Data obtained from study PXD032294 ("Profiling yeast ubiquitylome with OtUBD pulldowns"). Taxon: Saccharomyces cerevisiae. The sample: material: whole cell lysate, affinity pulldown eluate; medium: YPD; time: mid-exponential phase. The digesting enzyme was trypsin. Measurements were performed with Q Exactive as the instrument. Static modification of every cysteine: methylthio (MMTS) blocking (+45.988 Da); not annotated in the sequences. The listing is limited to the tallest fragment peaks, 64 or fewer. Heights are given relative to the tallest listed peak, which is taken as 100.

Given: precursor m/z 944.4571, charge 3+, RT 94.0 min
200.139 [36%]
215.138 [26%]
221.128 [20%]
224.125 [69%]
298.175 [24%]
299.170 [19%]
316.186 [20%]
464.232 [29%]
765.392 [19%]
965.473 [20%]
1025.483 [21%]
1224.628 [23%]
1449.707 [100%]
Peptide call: TLTFQNISSDM[Oxidation]KPQSTAAETSISTEK (low)
Interpreted peaks:
b2: 215.14
b3-H2O: 298.18
b3: 316.19
y4: 464.23
y7: 765.39
y9: 965.47
b19-NH3++: 1025.48
y14: 1449.71